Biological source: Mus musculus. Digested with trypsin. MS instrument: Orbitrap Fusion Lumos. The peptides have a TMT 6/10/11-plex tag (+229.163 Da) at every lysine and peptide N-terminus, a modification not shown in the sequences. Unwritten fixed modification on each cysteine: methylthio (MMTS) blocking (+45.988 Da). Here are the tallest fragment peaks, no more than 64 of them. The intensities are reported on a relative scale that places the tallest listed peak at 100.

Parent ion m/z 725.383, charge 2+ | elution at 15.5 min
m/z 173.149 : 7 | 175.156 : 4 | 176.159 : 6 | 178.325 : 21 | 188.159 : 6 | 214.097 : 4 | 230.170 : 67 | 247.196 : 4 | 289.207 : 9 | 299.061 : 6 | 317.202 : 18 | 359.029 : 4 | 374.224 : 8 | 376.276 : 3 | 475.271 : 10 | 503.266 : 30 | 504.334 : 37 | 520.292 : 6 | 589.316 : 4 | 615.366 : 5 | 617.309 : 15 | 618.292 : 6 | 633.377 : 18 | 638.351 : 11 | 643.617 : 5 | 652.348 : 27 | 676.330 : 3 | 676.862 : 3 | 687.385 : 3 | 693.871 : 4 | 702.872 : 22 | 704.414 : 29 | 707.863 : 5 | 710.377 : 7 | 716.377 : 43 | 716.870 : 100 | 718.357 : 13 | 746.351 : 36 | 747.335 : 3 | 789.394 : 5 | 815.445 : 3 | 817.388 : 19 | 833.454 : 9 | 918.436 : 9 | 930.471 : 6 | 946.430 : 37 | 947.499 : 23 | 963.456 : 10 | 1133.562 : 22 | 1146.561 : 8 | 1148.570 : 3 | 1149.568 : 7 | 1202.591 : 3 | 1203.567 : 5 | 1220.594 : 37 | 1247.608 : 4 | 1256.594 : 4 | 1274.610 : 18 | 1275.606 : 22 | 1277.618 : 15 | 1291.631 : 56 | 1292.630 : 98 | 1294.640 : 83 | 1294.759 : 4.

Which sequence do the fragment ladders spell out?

With m/z 725.383 and charge 2+, the precursor has a neutral mass of 1448.751 Da.

y series, read from the C-terminus, starting from water plus a proton (19.018):
y? 633.377: +614.359 = a gap of unknown composition
y? 704.414: +71.037 = A
y? 833.454: +129.040 = E
y? 947.499: +114.045 = N
y? 1133.562: +186.063 = tentatively W, or A + D, or E + G, order unknown
Subtract the last y ion from the whole peptide (MH+): 316.20 = S with the terminal +229.16

The b-ion series, read from the N-terminus, with a start of 1.007 (one proton):
b1 317.202: +316.195 = S with the terminal +229.16
b2 374.224: +57.022 = G
b3 503.266: +129.042 = E
b4 617.309: +114.043 = N
b5 746.351: +129.042 = E
b6 817.388: +71.037 = A
Beyond the last b ion, up to the whole peptide (MH+, less water): 614.36 = a gap of unknown composition

From these steps alone: SGENEA[614.359].

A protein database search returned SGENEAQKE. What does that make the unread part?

QK(+229.16)E accounts for the 614.359 gap (calc. 614.359).
Whole peptide: calculated 1448.751 Da, measured 1448.751.

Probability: 99%
Marked peaks: cleaved tag = 230.170 | a1 = 289.207 | b1 = 317.202 | b2 = 374.224 | a3 = 475.271 | b3 = 503.266 | a4 = 589.316 | y3-H2O = 615.366 | b4 = 617.309 | y3 = 633.377 | y4-NH3 = 687.385 | y4 = 704.414 | prec-H2O++ = 716.377 | prec-NH3++ = 716.870 | a5 = 718.357 | b5 = 746.351 | a6 = 789.394 | y5-H2O = 815.445 | b6 = 817.388 | y5 = 833.454 | y6-NH3 = 930.471 | y6 = 947.499 | y8 = 1133.562